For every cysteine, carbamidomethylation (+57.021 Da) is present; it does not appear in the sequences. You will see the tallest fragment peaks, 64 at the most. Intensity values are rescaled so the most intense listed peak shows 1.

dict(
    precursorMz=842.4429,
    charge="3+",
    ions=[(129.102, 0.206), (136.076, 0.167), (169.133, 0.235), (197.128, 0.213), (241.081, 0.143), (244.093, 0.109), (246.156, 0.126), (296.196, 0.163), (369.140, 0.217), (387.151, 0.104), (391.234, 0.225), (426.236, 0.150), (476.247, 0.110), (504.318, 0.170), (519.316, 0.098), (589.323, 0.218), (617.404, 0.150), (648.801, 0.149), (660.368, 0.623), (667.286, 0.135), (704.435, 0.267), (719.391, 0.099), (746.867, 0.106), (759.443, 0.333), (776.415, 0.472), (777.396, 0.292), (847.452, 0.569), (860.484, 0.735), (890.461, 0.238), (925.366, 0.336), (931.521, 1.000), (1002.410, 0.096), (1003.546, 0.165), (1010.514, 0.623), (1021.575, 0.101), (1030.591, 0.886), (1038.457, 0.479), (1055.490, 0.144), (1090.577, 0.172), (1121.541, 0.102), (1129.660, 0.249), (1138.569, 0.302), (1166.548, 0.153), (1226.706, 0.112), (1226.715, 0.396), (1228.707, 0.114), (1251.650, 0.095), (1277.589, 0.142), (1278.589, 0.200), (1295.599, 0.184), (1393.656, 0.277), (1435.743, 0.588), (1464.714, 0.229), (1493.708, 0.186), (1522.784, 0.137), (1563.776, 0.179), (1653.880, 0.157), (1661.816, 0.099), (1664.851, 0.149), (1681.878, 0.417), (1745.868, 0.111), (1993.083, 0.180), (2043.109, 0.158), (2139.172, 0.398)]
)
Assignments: 519.316 [y5]; 719.391 [y7]; 776.415 [y8]; 847.452 [y9]; 1010.514 [y10]; 1138.569 [y11]; 1251.650 [y12]; 1435.743 [y14]; 1522.784 [y15]; 2139.172 [y21]; 387.151 [b3]; 890.461 [b8]; 1003.546 [b9]; 1090.577 [b10]; 129.102 [y1-H2O]; 1121.541 [y11-NH3]; 241.081 [b2-H2O]; 369.140 [b3-H2O]; 391.234 [int(PPPV)]; 426.236 [int(PSLQ)]; 476.247 [int(LQYA)]; 504.318 [int(PPPVL)]; 617.404 [int(PPPVLL)]; 136.076 [imm Y]
Potential peptides:
1. EEQPPPVLLSPSLQYAGAETLASK | 99%
Modifications: none
Chemical formula: C113H181N27O38
Calculated mass: 2524.3061 Da
Explained intensity: 35%
Bonds covered: 11 of 23
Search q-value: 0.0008
Source protein: Neuralized-like protein 4 (NEURL4, Q96JN8)
Protein positions: 1470-1493
Taxon: Homo sapiens
Order not fixed by the main ion series: E1-Q3, P4-L8, P11-S12, A18-E19, T20-K24

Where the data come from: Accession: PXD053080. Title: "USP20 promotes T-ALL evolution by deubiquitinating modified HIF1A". The sample was sourced from Homo sapiens. Recorded for this sample: material: cell lysate immunoprecipitate; genotype: USP20-Flag overexpression; treatment: anti-Flag (USP20-Flag) pull-down. The peptides result from digestion with trypsin. The instrument used was Orbitrap Exploris 480. Fragment peaks have been charge-reduced to 1+ wherever their charge could be determined.